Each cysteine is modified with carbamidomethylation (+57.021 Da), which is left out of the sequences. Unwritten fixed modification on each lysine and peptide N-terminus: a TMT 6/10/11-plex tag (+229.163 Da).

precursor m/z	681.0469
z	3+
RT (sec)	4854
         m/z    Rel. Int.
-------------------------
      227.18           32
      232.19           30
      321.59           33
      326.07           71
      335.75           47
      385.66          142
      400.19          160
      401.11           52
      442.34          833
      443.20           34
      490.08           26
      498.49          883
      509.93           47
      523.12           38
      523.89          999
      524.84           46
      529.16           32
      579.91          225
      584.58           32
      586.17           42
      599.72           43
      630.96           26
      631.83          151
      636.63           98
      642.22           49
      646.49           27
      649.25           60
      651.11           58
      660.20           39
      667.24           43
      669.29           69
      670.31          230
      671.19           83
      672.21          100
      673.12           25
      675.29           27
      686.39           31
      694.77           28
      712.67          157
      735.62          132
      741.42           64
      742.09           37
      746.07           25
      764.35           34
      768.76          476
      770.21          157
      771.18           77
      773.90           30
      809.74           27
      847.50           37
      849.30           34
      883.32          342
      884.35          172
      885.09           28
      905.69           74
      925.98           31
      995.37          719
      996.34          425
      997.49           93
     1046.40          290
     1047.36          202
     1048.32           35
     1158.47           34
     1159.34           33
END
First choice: GQNIQLYPEVPEVLGR - 99%
Formula: C89[13C]4H150N23[15N]O27
Calculated mass: 2040.1207 Da
Precursor mass error: -0.9 ppm
Share of listed intensity explained: 69%
Cleavages seen: 6 of 15
Source protein: Magnesium-dependent phosphatase 1 (Mdp1, Q9D967)
Protein positions: 42-57
Explained peaks: b5 2+ or y7 2+ 385.66, b6 2+ 442.34, y9 2+ 498.49, b7 2+ 523.89, b3 529.16, y10 2+ 579.91, b9 2+ or y11 2+ 636.63, b4 642.22, y6 670.31, y6 M+1 671.19, b10 2+ 686.39, b5 770.21, b5 M+1 771.18, b6 883.32, b6 M+1 884.35, y9 995.37, y9 M+1 996.34, b7 1046.40, b7 M+1 1047.36, y10 1158.47

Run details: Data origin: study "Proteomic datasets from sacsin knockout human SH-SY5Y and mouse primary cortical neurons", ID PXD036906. Organism: Mus musculus. Enzyme: trypsin. Note that fragmentation was by CID. Low-resolution MS/MS; allow 0.5 m/z on fragment masses.